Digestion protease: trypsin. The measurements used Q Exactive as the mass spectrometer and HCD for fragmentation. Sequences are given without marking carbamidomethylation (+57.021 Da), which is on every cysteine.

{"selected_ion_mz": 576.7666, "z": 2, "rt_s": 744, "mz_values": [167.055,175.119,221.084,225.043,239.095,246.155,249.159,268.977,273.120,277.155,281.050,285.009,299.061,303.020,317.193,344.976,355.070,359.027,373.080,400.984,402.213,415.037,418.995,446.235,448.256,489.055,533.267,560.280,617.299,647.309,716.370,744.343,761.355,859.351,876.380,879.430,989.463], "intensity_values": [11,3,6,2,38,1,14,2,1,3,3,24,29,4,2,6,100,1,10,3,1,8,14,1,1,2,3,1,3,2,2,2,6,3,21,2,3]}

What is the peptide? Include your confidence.
YLDNNSEAAR 99%

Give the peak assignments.
- y1, 175.12
- y2, 246.16
- a2, 249.16
- b2, 277.16
- y3, 317.19
- y4, 446.24
- y5, 533.27
- y6, 647.31
- y7, 761.36
- y8-NH3, 859.35
- y8, 876.38
- y9, 989.46

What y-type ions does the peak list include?
y1, y2, y3, y4, y5, y6, y7, y8 and y9.